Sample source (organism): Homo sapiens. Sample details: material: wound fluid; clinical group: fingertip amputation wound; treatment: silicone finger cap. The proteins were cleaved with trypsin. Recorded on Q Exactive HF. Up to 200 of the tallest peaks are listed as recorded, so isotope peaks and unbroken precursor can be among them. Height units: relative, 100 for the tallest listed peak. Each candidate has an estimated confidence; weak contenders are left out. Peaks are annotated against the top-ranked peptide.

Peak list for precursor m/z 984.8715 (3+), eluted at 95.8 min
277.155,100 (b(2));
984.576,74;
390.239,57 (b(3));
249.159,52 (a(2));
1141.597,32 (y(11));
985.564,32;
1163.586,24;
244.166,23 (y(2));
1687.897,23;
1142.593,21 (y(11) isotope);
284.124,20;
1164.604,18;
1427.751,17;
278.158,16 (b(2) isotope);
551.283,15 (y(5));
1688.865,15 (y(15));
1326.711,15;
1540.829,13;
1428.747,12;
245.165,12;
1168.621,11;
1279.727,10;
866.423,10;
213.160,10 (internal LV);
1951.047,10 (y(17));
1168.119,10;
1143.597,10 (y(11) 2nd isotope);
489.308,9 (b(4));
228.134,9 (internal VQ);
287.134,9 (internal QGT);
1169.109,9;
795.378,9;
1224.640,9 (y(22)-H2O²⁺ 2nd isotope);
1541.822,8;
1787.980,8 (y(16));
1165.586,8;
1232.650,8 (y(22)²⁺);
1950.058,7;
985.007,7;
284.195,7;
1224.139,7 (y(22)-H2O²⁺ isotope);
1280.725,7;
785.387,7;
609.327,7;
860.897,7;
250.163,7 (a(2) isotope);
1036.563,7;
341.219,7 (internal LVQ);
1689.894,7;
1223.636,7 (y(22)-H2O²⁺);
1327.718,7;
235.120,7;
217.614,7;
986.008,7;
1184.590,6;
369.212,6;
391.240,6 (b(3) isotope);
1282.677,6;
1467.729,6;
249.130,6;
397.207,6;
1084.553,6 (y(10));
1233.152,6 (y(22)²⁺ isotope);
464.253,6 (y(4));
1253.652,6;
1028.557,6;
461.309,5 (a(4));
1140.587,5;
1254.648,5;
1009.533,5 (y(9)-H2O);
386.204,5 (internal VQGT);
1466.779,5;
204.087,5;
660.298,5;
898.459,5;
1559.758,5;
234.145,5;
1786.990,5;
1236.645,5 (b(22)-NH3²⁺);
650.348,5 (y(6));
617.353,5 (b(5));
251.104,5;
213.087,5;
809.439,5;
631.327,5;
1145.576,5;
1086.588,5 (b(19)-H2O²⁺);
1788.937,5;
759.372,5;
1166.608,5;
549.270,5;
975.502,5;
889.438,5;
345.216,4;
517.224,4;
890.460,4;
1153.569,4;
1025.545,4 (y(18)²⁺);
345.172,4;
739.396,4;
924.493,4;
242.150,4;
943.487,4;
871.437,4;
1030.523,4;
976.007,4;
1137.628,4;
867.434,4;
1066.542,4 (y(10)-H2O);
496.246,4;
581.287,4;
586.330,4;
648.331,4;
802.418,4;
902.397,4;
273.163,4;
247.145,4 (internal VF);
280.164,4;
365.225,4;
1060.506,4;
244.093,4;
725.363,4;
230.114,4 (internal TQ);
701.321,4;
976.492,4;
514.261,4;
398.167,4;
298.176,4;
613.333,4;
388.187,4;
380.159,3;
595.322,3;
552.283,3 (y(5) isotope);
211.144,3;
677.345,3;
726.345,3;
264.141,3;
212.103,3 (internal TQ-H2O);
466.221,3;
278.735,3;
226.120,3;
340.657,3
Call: LYLVQGTQVYVFLTK[Carboxymethyl]GGYTLVSGYPK
Confidence in the match: outside chance